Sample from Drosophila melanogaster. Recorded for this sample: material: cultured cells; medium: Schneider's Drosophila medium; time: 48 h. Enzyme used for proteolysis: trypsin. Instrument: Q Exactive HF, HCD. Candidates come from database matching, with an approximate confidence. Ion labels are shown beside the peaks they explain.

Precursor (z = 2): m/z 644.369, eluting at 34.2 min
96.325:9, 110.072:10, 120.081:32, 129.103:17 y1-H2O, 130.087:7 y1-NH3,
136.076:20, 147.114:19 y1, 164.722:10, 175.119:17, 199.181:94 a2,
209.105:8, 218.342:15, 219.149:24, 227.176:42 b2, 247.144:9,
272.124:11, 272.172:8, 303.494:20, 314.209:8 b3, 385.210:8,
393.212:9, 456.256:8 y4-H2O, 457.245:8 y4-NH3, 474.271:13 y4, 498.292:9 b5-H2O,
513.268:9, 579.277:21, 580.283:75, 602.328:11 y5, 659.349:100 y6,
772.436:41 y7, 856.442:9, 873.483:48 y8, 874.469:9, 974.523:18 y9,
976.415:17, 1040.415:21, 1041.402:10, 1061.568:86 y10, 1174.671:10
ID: LLSTTIGQQQAK, high, 99%
Modifications: none
Elemental formula: C55H98N16O19
Monoisotopic mass: 1286.7194 Da
Intensity explained: 58%
Cleavages seen: 8 of 11
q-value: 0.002
Protein match: Pseudouridylate synthase 7 homolog (Pus7, Q9VSK9)
Protein positions: 171-182
Taxon: Drosophila melanogaster
Residues whose order the peaks leave open: Q9-A11